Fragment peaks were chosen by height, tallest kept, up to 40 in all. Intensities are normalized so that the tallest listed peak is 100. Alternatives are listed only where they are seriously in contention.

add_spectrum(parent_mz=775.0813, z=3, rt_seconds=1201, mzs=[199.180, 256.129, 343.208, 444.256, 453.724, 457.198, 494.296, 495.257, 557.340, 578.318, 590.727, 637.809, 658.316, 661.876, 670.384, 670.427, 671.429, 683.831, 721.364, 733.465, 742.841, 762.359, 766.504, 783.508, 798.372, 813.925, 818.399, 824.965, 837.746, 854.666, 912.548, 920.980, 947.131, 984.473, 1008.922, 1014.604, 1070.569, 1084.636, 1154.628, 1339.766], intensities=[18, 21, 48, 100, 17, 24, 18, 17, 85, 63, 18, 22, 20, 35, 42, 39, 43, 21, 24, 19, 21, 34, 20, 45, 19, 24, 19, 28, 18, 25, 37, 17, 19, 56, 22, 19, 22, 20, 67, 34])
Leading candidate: ADK(+114.04)ASASAPAPASATEILLTPAR
Reliability: 90%
Mods: a diglycine remnant of ubiquitin on K3
Formula: C99H167N29O35
Calculated monoisotopic mass: 2322.2179 Da
Share of listed intensity explained: 50%
Bonds covered: 9 of 22
Source protein: Integral membrane protein 2C (ITM2C, Q9NQX7)
Residues: 18-40
Measured neutral mass: 2322.222 Da
Residues whose order the peaks leave open: A1-A6, S7-A10, P11-S13, A14-T15, P21-R23
Fragment matches: 343.208 [y(3)] | 444.256 [y(4)] | 557.340 [y(5)] | 670.427 [y(6)] | 783.508 [y(7)] | 912.548 [y(8)] | 1084.636 [y(10)] | 1339.766 [y(13)] | 670.384 [y(13)^2] | 658.316 [b(6)] | 984.473 [b(10)] | 798.372 [b(8)-H2O] | 762.359 [b(16)-NH3^2] | 818.399 [b(17)-H2O^2] | 256.129 [int. SAP] | 495.257 [int. PAPASA]

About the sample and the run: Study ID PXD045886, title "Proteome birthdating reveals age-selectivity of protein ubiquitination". The sample analysed here came from Homo sapiens. Sample details: treatment: vehicle (DMSO). Proteolysis: trypsin. Instrument: Orbitrap Fusion Lumos, HCD.